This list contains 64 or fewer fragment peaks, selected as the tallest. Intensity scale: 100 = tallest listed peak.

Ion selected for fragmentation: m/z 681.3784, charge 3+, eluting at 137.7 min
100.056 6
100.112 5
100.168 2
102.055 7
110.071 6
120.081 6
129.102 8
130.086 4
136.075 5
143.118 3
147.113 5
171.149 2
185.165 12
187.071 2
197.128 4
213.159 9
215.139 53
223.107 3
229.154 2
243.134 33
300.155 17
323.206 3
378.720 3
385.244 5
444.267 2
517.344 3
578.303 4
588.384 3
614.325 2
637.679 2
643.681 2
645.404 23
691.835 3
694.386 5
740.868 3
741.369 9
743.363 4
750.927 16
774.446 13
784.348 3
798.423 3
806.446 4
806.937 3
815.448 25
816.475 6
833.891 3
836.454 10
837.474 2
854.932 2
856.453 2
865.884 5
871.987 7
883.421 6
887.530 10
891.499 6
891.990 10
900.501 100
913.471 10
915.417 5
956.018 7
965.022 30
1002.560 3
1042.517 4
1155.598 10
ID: LEGLELRTQDLEGALRTK
Conf.: 99%
Modified residues: none
Theoretical neutral mass: 2041.1168 Da
Precursor mass error: -1.7 ppm
Share of listed intensity explained: 73%
Bond coverage: 13 of 17
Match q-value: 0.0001
Protein: Leucine zipper putative tumor suppressor 1 (LZTS1, Q9Y250)
Location: 426-443
Residues the ladder does not order: R7-Q9, L15-T17
Ion assignments: imm E at 102.06, y1-H2O+ at 129.10, y1-NH3+ at 130.09, y1+ at 147.11, internal-EG at 187.07, a2+ at 215.14, b2+ at 243.13, b3+ at 300.16, y6++ at 323.21, y7-H2O++ at 378.72, y8++ at 444.27, y4+ at 517.34, b10++ at 578.30, y5+ at 588.38, y17+++ at 643.68, y6+ at 645.40, y12++ at 694.39, y13++ at 750.93, y7+ at 774.45, y14-H2O++ at 806.45, y14-NH3++ at 806.94, y14++ at 815.45, y15++ at 871.99, y8+ at 887.53, y16-H2O++ at 891.50, y16-NH3++ at 891.99, y16++ at 900.50, y17-H2O++ at 956.02, y17++ at 965.02, y9+ at 1002.56, b10+ at 1155.60

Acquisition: Species sampled: Homo sapiens. The sample: material: brain; extract: sarkosyl-insoluble fraction; method: label-free LC-MS/MS, Q Exactive Plus. Protease for the digest: trypsin. Fragmented by HCD.